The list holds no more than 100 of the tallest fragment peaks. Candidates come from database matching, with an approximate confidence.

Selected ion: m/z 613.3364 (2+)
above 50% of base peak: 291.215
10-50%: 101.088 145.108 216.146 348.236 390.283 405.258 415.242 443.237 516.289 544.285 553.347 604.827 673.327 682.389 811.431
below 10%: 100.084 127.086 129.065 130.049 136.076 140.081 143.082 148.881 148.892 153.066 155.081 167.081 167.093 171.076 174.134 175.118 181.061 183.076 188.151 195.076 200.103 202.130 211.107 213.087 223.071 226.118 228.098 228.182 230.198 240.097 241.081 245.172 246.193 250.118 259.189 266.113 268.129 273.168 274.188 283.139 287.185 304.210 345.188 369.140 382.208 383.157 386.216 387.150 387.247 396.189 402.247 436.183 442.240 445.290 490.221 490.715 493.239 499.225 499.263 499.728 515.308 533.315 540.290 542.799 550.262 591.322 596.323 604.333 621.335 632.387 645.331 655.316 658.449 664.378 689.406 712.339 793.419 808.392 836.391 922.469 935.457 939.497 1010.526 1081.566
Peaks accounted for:
291.215,y1 +K(+144.10)
390.283,y2 +V
553.347,y3 +Y
682.389,y4 +E
811.431,y5 +E
939.497,y6 +Q
1010.526,y7 +A
216.146,b1 +(+144.10)-A
287.185,b2 +A
415.242,b3 +Q
544.285,b4 +E
673.327,b5 +E
836.391,b6 +Y
935.457,b7 +V
274.188,y1-NH3
664.378,y4-H2O
793.419,y5-H2O
922.469,y6-NH3
655.316,b5-H2O
188.151,a1
259.189,a2
387.247,a3
516.289,a4
645.331,a5
808.392,a6
604.333,prec-H2O++
604.827,prec-NH3++
200.103,internal AQ
369.140,internal QEE-H2O
387.150,internal QEE
136.076,immonium Y
145.108,tag ion
Best hit: (+144.10)-AAQEEYVK(+144.10)
Confidence: confident, 99%
Other candidates: n/a
PTMs: an iTRAQ 4-plex tag on the N-terminus and an iTRAQ 4-plex tag on K8
Formula: C49[13C]6H88N12[15N]2O17
Mass error: -0.9 ppm
Matched intensity: 62%
Cleavages seen: 7 of 7
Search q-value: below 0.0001
Residues the ladder does not order: none

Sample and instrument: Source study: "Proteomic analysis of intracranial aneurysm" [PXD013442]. Sample: Homo sapiens. Sample details: material: brain vessel tissue; groups in itraq mix: control and three intracranial aneurysm subgroups (pooled). Proteins were digested with trypsin. Setup: LTQ Orbitrap, HCD.